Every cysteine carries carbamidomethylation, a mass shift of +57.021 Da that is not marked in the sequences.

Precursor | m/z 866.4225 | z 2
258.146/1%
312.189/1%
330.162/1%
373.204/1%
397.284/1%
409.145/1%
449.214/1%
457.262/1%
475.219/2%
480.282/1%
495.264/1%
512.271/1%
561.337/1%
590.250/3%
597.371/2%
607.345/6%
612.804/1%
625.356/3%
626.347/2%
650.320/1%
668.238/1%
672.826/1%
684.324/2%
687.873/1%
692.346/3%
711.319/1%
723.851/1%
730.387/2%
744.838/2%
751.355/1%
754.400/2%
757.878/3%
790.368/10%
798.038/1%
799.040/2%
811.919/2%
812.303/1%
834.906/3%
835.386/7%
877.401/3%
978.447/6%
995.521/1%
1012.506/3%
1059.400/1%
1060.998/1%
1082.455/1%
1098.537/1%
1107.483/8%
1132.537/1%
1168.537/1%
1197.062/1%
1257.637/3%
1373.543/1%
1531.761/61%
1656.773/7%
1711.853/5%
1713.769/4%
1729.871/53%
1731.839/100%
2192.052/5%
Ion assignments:
457.262 internal K[+86.0368]IE
475.219 y4
512.271 b4
590.250 y5
607.345 b5-18
625.356 b5
754.400 b6
757.878 y13-17^2
790.368 y7
877.401 y8
978.447 y9
1107.483 y10
1257.637 b11
1531.761 y13
1731.839 p
Possible peptides: {"EAPK[+86.0368]IETSSLDGENR": "85%", "other": "15%"}
Modifications: hydroxyisobutyrylation on K4
Formula: C71H118N20O30
Theoretical neutral mass: 1730.8323 Da
Backbone bonds with an ion: 8 of 14
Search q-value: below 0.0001

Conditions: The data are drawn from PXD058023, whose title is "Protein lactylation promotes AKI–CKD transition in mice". Derived from Mus musculus. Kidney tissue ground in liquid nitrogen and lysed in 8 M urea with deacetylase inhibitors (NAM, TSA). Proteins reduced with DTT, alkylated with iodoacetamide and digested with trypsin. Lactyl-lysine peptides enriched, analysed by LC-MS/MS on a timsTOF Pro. Sample details: material: kidney. Digestion was done with trypsin. The mass spectrometer used for acquisition was timsTOF Pro. Charge deconvolution was applied to those fragments whose charge was readable.